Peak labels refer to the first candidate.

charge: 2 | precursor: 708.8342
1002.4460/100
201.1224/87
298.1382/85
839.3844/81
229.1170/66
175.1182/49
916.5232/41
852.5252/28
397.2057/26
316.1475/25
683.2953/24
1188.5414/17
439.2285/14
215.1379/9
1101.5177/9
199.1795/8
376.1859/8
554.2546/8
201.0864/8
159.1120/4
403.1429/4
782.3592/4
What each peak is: y1 +R 175.1182; y3 +YT 439.2285; y4 +D 554.2546; y5 +E 683.2953; y6 +V 782.3592; y7 +G 839.3844; y8 +Y 1002.4460; y9 +V 1101.5177; y10 +S 1188.5414; b2 +DL 229.1170; b3 +S 316.1475; b3-18 298.1382; b4-18 397.2057; a2 201.1224
Top hit: DLSVYGVEDYTR [99%]
Formula: C62H93N15O23; Calculated mass: 1415.6569 Da; Error: -2.1 ppm; Share of listed intensity explained: 84%

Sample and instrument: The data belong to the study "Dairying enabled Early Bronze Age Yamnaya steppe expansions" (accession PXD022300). Protease used: trypsin. Spectra were acquired on Q Exactive HF.